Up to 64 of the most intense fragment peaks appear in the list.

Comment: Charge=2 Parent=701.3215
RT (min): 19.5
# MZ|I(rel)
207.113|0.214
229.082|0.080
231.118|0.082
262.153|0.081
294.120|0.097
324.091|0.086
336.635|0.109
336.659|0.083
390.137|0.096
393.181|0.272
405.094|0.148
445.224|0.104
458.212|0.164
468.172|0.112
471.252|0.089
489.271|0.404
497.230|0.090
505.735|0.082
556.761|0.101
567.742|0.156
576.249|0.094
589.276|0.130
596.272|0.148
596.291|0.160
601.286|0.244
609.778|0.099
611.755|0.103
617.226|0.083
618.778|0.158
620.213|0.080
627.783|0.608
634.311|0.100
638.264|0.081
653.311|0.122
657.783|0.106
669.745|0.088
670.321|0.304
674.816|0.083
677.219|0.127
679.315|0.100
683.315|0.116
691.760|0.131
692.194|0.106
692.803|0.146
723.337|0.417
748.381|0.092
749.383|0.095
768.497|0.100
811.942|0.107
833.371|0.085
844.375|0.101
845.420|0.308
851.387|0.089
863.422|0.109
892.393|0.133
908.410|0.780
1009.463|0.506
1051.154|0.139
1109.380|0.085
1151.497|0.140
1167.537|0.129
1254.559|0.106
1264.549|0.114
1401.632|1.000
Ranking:
#1 FSGTTGQM[Oxidation]SDLNK, 0.99
Modified residues: oxidation on M8
Formula: C57H92N16O23S
Calculated monoisotopic mass: 1400.6242 Da
Precursor error: +3.0 ppm
Intensity explained: 47%
Bond coverage: 7 of 12
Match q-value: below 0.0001
From protein: Phosphatidylinositol 4-kinase alpha (PI4KA, P42356)
Organism: Homo sapiens
Measured neutral mass: 1400.628 Da
Ion assignments: 1401.632: parent, 908.410: y8, 627.783: y12^2, 1009.463: y9, 723.337: y6, 489.271: y4, 393.181: b4, 207.113: a2, 618.778: y12-H2O^2, 692.803: parent-NH3^2, 1167.537: y11, 1254.559: y12, 679.315: b7, 471.252: y4-H2O, 851.387: y7, 833.371: y7-H2O

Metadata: The specimen is from Homo sapiens. Experimental condition: material: cerebral cortex; clinical group: chronic traumatic encephalopathy; extract: sarkosyl-insoluble fraction. Digestion enzyme: trypsin. These spectra were measured on timsTOF Pro.